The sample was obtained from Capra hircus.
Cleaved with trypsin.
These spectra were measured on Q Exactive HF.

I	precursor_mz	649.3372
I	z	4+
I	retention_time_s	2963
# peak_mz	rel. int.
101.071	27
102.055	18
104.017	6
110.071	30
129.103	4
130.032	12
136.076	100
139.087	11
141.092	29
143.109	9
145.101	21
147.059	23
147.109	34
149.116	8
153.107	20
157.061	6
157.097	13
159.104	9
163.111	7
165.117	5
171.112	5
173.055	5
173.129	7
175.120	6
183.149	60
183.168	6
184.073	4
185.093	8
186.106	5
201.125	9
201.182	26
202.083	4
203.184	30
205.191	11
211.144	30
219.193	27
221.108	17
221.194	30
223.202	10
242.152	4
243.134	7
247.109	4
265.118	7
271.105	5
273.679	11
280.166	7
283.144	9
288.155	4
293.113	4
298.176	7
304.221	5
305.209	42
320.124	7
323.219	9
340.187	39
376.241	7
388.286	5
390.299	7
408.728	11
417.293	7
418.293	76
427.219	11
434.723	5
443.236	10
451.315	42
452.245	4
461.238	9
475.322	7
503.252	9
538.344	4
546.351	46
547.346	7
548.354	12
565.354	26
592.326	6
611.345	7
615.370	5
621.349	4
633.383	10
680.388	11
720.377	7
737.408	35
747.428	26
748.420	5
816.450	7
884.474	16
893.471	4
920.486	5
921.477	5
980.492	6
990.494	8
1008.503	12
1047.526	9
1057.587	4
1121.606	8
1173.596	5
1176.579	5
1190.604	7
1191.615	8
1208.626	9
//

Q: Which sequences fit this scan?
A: (itraq8)-IQSNC(pam)SLSPIEYFGDNK(itraq8) (90%)

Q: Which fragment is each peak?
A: 136.076 imm Y | 418.293 b1 | 546.351 b2 | 451.315 y1 | 305.209 whole tag | 340.187 PIE internal | 737.408 y4 | 101.071 imm Q | 747.428 b4 | 565.354 y2 | 102.055 imm E | 884.474 y5 | 1008.503 b6 | 427.219 SPIE internal | 680.388 y3 | 633.383 b3 | 1208.626 b8 | 1047.526 y6 | 990.494 b6-H2O | 1191.615 b8-NH3 | 1121.606 b7 | 280.166 LSP-H2O internal | 298.176 LSP internal | 1190.604 b8-H2O | 720.377 y4-NH3 | 547.346 y2-H2O | 320.124 FGD internal | 390.299 a1 | 615.370 b3-H2O | 921.477 b5 | 1176.579 y7 | 288.155 SLS internal

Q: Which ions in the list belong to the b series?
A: b1, b2, b3, b4, b5, b6, b7 and b8.